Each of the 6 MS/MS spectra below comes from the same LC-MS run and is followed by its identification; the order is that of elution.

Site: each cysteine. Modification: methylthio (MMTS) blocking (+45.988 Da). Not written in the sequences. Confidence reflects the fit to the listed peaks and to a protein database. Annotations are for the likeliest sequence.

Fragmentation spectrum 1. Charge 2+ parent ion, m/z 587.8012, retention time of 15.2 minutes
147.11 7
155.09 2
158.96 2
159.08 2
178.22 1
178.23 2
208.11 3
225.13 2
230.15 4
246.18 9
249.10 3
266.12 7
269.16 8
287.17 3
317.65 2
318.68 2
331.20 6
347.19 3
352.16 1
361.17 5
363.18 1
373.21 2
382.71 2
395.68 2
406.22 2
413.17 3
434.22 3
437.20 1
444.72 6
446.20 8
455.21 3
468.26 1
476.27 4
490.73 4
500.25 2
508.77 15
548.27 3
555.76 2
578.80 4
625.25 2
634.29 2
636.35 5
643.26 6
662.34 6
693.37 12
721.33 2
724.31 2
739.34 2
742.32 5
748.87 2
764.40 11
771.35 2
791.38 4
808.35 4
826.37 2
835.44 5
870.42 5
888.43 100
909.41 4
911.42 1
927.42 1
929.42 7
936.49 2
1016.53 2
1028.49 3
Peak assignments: {"147.11": "y1", "246.18": "y2", "476.27": "y4", "662.34": "y6", "791.38": "y7", "888.43": "y8", "444.72": "y8(2+)", "1016.53": "y9", "508.77": "y9(2+)", "159.08": "b2", "287.17": "b3", "929.42": "b9", "1028.49": "b10", "870.42": "y8-H2O", "500.25": "y9-NH3(2+)", "269.16": "b3-H2O", "911.42": "b9-H2O", "578.80": "prec-H2O(2+)", "230.15": "int. TK", "413.17": "int. PEGE", "643.26": "int. PEGETE"}
Potential peptides:
  GTKPEGETEVK, 99%
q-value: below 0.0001
Looks chimeric with: HQPTSTSSTAAGPAHPSK [z=3] - b2 266.12, y3 331.20, b3 363.18, y4 468.26, y6 636.35, y7 693.37, b7 739.34, y8 764.40, b8 826.37, y9 835.44, b9 927.42, y10 936.49

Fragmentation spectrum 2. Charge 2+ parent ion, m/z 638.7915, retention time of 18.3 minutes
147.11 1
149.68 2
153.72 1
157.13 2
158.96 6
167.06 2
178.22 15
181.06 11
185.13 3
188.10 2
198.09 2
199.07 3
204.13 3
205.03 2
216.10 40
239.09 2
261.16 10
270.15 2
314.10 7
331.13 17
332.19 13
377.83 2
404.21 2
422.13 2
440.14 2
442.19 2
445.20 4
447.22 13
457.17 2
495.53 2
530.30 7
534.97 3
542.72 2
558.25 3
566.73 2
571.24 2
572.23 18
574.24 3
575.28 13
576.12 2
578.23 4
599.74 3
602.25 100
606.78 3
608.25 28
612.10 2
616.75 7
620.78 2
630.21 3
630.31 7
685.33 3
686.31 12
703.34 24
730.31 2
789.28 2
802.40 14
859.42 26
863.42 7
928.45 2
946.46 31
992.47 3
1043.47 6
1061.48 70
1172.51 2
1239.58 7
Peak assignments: {"147.11": "y1", "204.13": "y2", "261.16": "y3", "332.19": "y4", "447.22": "y5", "575.28": "y6", "703.34": "y7", "802.40": "y8", "859.42": "y9", "946.46": "y10", "1061.48": "y11", "216.10": "b2", "331.13": "b3", "574.24": "b6", "558.25": "y6-NH3", "685.33": "y7-H2O", "686.31": "y7-NH3", "928.45": "y10-H2O", "1043.47": "y11-H2O", "1172.51": "y12-NH3", "198.09": "b2-H2O", "199.07": "b2-NH3", "314.10": "b3-NH3", "457.17": "b5-H2O", "188.10": "a2"}
Potential peptides:
  SQDSGVQQDAGGK, 99%
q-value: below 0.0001

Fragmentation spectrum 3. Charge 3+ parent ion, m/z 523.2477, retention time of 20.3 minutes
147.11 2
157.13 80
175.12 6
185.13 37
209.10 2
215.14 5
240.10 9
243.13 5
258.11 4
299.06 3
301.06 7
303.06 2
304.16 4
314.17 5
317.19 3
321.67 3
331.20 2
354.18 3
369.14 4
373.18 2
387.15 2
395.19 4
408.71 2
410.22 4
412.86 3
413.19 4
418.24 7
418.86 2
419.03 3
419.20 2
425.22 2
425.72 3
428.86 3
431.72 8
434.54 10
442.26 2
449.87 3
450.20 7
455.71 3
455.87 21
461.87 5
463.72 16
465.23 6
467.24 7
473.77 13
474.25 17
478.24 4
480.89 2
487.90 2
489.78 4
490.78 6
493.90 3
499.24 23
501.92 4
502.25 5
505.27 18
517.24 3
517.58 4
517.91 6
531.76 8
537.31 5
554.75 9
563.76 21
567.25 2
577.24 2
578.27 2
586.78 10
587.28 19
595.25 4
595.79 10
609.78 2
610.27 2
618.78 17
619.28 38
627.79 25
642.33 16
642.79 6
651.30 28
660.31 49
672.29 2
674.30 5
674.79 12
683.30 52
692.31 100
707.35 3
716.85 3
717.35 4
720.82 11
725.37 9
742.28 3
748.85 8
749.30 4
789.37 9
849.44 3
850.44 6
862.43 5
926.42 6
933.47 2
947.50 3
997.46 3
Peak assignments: {"175.12": "y1", "317.19": "y3", "418.24": "y4", "505.27": "y5", "642.33": "y6", "321.67": "y6(2+)", "789.37": "y7", "395.19": "y7(2+)", "926.42": "y8", "463.72": "y8(2+)", "997.46": "y9", "499.24": "y9(2+)", "563.76": "y10(2+)", "627.79": "y11(2+)", "418.86": "y11(3+)", "692.31": "y12(2+)", "461.87": "y12(3+)", "748.85": "y13(2+)", "185.13": "b2", "314.17": "b3", "725.37": "y7-CH4SO", "862.43": "y8-CH4SO", "431.72": "y8-CH4SO(2+)", "933.47": "y9-CH4SO", "467.24": "y9-CH4SO(2+)", "531.76": "y10-CH4SO(2+)", "554.75": "y10-H2O(2+)", "595.79": "y11-CH4SO(2+)", "618.78": "y11-H2O(2+)", "619.28": "y11-NH3(2+)", "660.31": "y12-CH4SO(2+)", "683.30": "y12-H2O(2+)", "716.85": "y13-CH4SO(2+)", "157.13": "a2", "501.92": "prec-CH4SO(3+)", "517.24": "prec-H2O(3+)", "517.58": "prec-NH3(3+)", "209.10": "int. AH", "215.14": "int. LE-CO", "240.10": "int. EQ-H2O", "243.13": "int. LE", "258.11": "int. EQ", "369.14": "int. EQE-H2O", "387.15": "int. EQE", "419.20": "y11(3+) 13C", "502.25": "prec-CH4SO(3+) 13C", "517.91": "prec-NH3(3+) 13C", "717.35": "y13-CH4SO(2+) 13C"}
Potential peptides:
  ALEQEAHM(+15.99)HSTAAR, 99%
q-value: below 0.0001

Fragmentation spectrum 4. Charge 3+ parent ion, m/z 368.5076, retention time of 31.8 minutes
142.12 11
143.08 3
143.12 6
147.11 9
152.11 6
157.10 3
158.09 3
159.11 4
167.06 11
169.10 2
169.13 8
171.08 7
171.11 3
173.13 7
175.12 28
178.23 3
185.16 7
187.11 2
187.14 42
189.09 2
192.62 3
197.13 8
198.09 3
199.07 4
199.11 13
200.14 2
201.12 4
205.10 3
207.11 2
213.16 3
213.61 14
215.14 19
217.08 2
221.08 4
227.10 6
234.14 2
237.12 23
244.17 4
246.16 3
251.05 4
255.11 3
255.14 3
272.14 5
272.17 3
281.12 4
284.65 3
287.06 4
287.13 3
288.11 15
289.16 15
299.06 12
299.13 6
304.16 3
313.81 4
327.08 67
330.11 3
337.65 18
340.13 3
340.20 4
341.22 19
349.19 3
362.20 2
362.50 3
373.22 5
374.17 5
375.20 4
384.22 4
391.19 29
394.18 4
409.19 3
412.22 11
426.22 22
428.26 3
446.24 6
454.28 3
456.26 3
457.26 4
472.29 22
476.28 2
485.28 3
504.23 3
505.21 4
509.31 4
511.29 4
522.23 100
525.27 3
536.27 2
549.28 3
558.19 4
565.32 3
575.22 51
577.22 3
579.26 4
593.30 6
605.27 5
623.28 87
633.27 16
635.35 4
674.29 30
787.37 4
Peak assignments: {"175.12": "y1", "289.16": "y2", "426.22": "y3", "213.61": "y3(2+)", "575.22": "y4", "288.11": "y4(2+)", "674.29": "y5", "337.65": "y5(2+)", "787.37": "y6", "394.18": "y6(2+)", "158.09": "y1-NH3", "272.14": "y2-NH3", "409.19": "y3-NH3", "205.10": "y3-NH3(2+)", "558.19": "y4-NH3", "198.09": "b2-H2O", "199.07": "b2-NH3", "299.13": "b3-H2O", "412.22": "b4-H2O", "511.29": "b5-H2O", "362.50": "prec-H2O(3+)"}
Potential peptides:
  QSTIVCHNR, 99%
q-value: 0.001

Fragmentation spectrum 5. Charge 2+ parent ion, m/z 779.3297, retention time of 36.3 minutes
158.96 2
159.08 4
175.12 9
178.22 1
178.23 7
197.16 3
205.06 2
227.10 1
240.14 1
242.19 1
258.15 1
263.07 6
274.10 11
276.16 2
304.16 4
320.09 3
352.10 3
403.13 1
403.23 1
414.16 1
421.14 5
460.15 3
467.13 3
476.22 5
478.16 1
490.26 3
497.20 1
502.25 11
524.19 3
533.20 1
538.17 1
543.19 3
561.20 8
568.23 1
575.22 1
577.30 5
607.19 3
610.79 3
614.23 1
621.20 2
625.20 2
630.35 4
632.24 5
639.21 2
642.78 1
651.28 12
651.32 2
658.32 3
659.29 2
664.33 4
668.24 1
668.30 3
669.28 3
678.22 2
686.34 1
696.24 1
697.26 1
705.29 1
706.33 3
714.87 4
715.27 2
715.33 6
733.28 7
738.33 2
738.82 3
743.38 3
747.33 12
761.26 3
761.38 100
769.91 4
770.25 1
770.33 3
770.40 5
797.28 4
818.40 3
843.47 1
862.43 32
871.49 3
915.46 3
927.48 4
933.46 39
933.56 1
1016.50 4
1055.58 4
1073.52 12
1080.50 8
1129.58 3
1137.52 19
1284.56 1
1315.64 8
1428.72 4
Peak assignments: {"175.12": "y1", "304.16": "y2", "403.23": "y3", "490.26": "y4", "577.30": "y5", "664.33": "y6", "761.38": "y7", "862.43": "y8", "933.46": "y9", "1080.50": "y10", "1137.52": "y11", "1284.56": "y12", "642.78": "y12(2+)", "159.08": "b2", "274.10": "b3", "421.14": "b4", "478.16": "b5", "625.20": "b6", "696.24": "b7", "797.28": "b8", "743.38": "y7-H2O", "915.46": "y9-H2O", "1016.50": "y10-CH4SO", "1073.52": "y11-CH4SO", "610.79": "y12-CH4SO(2+)", "403.13": "b4-H2O", "414.16": "b5-CH4SO", "460.15": "b5-H2O", "561.20": "b6-CH4SO", "607.19": "b6-H2O", "632.24": "b7-CH4SO", "678.22": "b7-H2O", "733.28": "b8-CH4SO", "668.24": "a7", "747.33": "prec-CH4SO(2+)", "770.33": "prec-H2O(2+)", "205.06": "int. M(+15.99)G", "263.07": "int. DM(+15.99)", "320.09": "int. DM(+15.99)G", "352.10": "int. M(+15.99)GM(+15.99)", "467.13": "int. DM(+15.99)GM(+15.99)"}
Potential peptides:
  SADM(+15.99)GM(+15.99)ATPSSSVER, 99%
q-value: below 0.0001
Looks chimeric with: KIGEEEIQKPEEK [z=2] - b2 242.19, y2 276.16, y4 502.25, y5 630.35, b6 686.34, y7 871.49, b8 927.48, b9 1055.58, y9 1129.58, y11 1315.64, y12 1428.72

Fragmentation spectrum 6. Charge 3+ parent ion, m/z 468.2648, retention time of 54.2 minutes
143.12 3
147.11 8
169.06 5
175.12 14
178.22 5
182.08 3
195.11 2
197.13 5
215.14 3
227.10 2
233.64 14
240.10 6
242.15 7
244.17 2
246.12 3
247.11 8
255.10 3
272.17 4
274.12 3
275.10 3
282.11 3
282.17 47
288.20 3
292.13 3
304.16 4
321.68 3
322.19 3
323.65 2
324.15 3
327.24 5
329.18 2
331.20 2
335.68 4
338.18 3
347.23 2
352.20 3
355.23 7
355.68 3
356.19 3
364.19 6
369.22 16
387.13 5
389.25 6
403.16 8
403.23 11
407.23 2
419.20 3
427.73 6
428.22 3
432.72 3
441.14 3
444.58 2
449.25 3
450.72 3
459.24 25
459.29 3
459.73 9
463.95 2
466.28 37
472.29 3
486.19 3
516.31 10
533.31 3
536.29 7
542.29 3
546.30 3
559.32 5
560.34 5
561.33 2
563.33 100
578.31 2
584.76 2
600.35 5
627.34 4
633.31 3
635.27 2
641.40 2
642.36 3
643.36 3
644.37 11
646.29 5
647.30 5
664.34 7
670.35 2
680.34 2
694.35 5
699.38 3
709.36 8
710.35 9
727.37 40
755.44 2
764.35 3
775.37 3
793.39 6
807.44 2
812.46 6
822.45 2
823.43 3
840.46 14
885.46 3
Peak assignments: {"175.12": "y1", "272.17": "y2", "369.22": "y3", "466.28": "y4", "233.64": "y4(2+)", "563.33": "y5", "282.17": "y5(2+)", "542.29": "b5", "670.35": "b6", "335.68": "b6(2+)", "727.37": "b7", "364.19": "b7(2+)", "840.46": "b8", "352.20": "y3-NH3", "449.25": "y4-NH3", "546.30": "y5-NH3", "709.36": "b7-H2O", "710.35": "b7-NH3", "355.68": "b7-NH3(2+)", "822.45": "b8-H2O", "823.43": "b8-NH3", "642.36": "a6", "699.38": "a7", "812.46": "a8", "195.11": "int. PP", "356.19": "int. GQGL"}
Potential peptides:
  KLNEGQGLPPPPR, 99%
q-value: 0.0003

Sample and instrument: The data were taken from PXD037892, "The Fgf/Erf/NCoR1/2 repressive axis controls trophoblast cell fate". The sample was taken from Mus musculus. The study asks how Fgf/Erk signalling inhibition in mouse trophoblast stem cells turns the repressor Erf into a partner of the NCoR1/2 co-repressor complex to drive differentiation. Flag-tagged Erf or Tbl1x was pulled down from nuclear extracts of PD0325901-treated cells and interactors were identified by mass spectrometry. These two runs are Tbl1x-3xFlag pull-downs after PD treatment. Recorded for this sample: strain: TSGFP trophoblast stem cell line; material: trophoblast stem cells; genotype: Tbl1x-3xFlag overexpression; treatment: PD0325901; dose: 3 µM; extract: anti-FLAG co-immunoprecipitation of nuclear extract, on-bead digest; method: Orbitrap Fusion Lumos. The digest was prepared with trypsin. Fragmentation by HCD.